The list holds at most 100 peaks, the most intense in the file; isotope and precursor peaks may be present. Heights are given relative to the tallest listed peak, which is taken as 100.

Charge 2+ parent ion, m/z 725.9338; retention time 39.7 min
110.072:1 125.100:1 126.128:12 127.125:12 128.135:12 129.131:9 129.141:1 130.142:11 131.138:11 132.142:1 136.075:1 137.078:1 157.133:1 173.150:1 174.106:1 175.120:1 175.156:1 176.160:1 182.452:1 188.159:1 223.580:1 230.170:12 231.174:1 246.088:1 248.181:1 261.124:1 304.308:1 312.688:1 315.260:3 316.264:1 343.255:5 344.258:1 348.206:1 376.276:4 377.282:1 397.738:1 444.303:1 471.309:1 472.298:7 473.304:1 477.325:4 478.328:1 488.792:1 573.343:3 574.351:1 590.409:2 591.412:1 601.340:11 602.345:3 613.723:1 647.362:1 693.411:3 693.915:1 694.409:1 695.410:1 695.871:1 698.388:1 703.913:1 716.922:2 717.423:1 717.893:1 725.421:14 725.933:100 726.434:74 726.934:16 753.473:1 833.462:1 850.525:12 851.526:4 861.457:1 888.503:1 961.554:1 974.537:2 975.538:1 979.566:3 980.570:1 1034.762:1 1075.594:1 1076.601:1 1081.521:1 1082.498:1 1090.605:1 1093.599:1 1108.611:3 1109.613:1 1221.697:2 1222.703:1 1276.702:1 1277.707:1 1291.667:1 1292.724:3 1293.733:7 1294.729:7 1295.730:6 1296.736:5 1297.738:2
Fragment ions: 126.128: reporter, 127.125: reporter, 128.135: reporter, 129.131: reporter, 129.141: reporter, 130.142: reporter, 131.138: reporter, 132.142: reporter iso1, 136.075: immonium Y, 230.170: whole tag, 231.174: whole tag iso1, 261.124: PY internal, 315.260: a1, 316.264: a1 iso1, 343.255: b1, 344.258: b1 iso1, 376.276: y1, 377.282: y1 iso1, 444.303: a2, 472.298: b2, 473.304: b2 iso1, 477.325: y2, 478.328: y2 iso1, 573.343: a3, 574.351: a3 iso1, 590.409: y3, 591.412: y3 iso1, 601.340: b3, 602.345: b3 iso1, 698.388: b4, 716.922: prec-H2O^2, 717.423: prec-H2O^2 iso1, 725.933: prec^2, 726.434: prec^2 iso1, 726.934: prec^2 iso2, 753.473: y4, 833.462: a5, 850.525: y5, 851.526: y5 iso1, 861.457: b5, 961.554: y6-H2O, 974.537: b6, 975.538: b6 iso1, 979.566: y6, 980.570: y6 iso1, 1075.594: b7, 1076.601: b7 iso1, 1090.605: y7-H2O, 1108.611: y7, 1109.613: y7 iso1
Shortlist:
#1 (+229.16)-LEEPYLTK(+229.16) - 99%
Mods: a TMT 6/10/11-plex tag on the N-terminus and a TMT 6/10/11-plex tag on K8 | Elemental formula: C62[13C]8H113N11[15N]2O19 | Matched intensity: 83% | Backbone bonds with an ion: 7 of 7 | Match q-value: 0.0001 | Observed mass: 1449.853 Da

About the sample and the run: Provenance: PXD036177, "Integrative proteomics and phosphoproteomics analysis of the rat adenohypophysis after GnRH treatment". Organism: Rattus norvegicus. Sample conditions: material: adenohypophysis; multiplexed conditions: negative control and GnRH (gonadorelin) treated. Cleavage enzyme: trypsin. Peptides were fragmented with HCD and the spectra were recorded on Q Exactive HF.